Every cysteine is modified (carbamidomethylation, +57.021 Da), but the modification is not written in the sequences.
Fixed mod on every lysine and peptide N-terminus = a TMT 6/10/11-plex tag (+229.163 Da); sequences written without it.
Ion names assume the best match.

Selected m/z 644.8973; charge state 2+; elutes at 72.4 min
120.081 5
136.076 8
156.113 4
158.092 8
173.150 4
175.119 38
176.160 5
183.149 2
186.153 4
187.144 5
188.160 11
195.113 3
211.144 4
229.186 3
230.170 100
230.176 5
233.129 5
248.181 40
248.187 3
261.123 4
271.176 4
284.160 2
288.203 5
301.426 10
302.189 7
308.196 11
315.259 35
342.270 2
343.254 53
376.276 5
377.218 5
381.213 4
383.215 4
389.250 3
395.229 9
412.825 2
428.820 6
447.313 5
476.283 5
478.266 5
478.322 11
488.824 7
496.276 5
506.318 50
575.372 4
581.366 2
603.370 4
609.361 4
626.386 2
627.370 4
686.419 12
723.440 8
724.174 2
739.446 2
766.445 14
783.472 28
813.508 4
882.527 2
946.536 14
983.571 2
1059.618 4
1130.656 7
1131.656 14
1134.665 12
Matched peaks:
175.12: y(1)
288.20: y(2)
389.25: y(3)
476.28: y(4)
686.42: y(6)
783.47: y(7)
946.54: y(8)
343.25: b(1)
506.32: b(2)
603.37: b(3)
813.51: b(5)
158.09: y(1)-NH3
271.18: y(2)-NH3
766.45: y(7)-NH3
882.53: b(6)-H2O
983.57: b(7)-H2O
315.26: a(1)
478.32: a(2)
575.37: a(3)
183.15: internal PL-CO
195.11: internal PP
211.14: internal PL
233.13: internal YP-CO
261.12: internal YP
308.20: internal PPL
395.23: internal PPLS
496.28: internal PPLST
609.36: internal PPLSTI
136.08: imm(Y)
230.17: intact tag
Suggested sequence: LYPPLSTIR (prob. 99%)
Calculated monoisotopic mass: 1287.7754 Da
Share of listed intensity explained: 68%
Backbone bonds with an ion: 7 of 8
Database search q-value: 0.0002
Protein's organism: Mus musculus

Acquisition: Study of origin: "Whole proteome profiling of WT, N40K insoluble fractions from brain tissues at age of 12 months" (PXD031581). The biological material was derived from Mus musculus. The protease used was trypsin. Acquisition details: instrument Q Exactive HF, fragmentation HCD.